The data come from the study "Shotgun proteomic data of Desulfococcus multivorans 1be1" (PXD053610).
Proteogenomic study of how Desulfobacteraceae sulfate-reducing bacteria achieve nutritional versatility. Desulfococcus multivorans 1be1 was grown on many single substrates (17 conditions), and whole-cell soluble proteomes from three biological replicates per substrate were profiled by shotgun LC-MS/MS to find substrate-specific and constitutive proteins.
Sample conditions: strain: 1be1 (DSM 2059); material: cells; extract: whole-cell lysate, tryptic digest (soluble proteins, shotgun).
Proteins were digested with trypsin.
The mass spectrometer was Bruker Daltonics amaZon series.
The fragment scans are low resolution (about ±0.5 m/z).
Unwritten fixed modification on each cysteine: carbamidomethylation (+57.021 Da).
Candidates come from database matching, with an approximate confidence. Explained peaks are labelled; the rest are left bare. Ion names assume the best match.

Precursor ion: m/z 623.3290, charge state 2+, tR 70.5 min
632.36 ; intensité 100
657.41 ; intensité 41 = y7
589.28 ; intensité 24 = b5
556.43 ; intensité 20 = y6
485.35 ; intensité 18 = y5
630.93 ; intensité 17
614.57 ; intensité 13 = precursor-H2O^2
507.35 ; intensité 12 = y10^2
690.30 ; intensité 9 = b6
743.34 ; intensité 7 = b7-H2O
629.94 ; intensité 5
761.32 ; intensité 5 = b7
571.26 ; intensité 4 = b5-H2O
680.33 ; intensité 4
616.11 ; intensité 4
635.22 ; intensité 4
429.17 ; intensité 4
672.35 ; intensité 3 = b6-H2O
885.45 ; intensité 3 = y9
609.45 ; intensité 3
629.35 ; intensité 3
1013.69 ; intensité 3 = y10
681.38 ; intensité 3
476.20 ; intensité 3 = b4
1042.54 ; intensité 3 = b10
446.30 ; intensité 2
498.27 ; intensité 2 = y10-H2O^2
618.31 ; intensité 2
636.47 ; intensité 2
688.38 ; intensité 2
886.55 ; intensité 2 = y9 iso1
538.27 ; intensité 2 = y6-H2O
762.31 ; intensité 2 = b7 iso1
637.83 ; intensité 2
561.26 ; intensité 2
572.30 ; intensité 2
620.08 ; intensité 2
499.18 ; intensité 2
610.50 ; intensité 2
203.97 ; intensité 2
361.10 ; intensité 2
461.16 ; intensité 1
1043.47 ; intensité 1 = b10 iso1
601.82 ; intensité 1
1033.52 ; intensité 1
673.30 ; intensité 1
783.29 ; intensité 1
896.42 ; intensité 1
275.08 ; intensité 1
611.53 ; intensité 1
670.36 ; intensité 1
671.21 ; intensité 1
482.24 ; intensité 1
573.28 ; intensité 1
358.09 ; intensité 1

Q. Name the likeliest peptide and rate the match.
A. MTQDITAPLAGK
Probability: 99%